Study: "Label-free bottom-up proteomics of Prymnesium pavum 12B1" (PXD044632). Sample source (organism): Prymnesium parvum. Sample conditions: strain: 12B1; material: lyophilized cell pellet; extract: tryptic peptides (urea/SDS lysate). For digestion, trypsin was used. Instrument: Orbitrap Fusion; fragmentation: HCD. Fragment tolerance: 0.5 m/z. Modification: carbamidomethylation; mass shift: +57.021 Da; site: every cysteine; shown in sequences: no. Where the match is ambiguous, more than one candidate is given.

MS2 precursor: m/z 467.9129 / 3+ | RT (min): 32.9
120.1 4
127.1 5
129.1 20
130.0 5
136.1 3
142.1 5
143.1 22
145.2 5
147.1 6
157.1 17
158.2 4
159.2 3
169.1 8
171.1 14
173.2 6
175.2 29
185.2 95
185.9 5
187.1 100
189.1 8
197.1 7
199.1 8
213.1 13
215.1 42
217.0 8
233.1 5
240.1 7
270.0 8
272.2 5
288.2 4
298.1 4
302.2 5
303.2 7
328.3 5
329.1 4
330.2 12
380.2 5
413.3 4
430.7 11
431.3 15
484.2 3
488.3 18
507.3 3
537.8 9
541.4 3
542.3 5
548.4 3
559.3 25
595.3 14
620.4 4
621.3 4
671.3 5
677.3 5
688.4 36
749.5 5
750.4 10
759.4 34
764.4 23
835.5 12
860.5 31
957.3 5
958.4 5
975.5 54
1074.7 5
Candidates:
#1 LVDVDTAEQQKR (prob. 99%)
Modified residues: none | Backbone bonds with an ion: 10 of 11 | Order not fixed by the main ion series: L1-V2
Peaks accounted for:
* 157.1 = y1-H2O
* 175.2 = y1
* 185.2 = a2
* 213.1 = b2
* 303.2 = y2
* 328.3 = b3
* 380.2 = y6++
* 430.7 = y7++
* 431.3 = y3
* 488.3 = y8++
* 537.8 = y9++
* 559.3 = y4
* 595.3 = y10++
* 671.3 = y5-NH3
* 688.4 = y5
* 759.4 = y6
* 860.5 = y7
* 975.5 = y8